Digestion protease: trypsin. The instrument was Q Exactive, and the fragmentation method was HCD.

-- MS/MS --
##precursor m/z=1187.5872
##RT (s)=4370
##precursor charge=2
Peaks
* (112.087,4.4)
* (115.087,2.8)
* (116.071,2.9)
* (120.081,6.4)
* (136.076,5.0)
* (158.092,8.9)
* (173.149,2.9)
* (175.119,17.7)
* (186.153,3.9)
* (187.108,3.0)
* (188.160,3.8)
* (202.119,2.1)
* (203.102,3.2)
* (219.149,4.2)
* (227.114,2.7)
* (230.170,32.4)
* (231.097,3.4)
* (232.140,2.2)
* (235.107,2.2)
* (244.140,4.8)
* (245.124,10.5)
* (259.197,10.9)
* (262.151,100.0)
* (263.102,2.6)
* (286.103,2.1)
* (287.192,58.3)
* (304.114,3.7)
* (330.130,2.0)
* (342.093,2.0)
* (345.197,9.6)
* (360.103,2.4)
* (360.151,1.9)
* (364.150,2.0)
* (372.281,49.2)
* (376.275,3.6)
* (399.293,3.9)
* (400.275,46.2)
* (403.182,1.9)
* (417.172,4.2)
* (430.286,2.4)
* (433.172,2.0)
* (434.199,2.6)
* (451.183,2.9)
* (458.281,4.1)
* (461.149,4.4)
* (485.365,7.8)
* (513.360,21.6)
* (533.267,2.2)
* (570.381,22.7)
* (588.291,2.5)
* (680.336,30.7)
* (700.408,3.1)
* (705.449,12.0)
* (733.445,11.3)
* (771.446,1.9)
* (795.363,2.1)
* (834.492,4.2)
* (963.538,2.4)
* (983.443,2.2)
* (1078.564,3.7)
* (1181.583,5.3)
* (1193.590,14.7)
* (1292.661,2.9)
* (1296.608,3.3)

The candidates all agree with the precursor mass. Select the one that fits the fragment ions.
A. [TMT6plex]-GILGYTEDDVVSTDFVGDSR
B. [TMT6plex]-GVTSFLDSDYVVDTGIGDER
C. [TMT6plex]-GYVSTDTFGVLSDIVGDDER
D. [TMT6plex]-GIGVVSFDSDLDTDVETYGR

The peptide is [TMT6plex]-GILGYTEDDVVSTDFVGDSR (A).

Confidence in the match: very strong, 99%
Ions assigned:
mz,ion
112.09,Imm-R-NH3
120.08,Imm-F
136.08,Imm-Y
158.09,y1-NH3
175.12,y1
187.11,internal VS
203.10,internal TE-CO
230.17,whole tag
231.10,internal TE
235.11,internal DF-CO
244.14,y2-H2O
245.12,y2-NH3
259.20,a1
262.15,y2
263.10,internal DF
286.10,internal STD-H2O
287.19,b1
304.11,internal STD
330.13,internal DDV
342.09,internal EDD-H2O
360.10,internal EDD
360.15,y3-NH3
364.15,internal TDF
372.28,a2
400.28,b2
403.18,internal VSTD
417.17,y4-NH3
434.20,y4
451.18,internal GYTE
461.15,internal TEDD
485.37,a3
513.36,b3
533.27,y5
570.38,b4
680.34,y6
705.45,a5
733.45,b5
795.36,y7
834.49,b6
963.54,b7
983.44,y9
1078.56,b8
1181.58,y11
1193.59,b9
1292.66,b10
1296.61,y12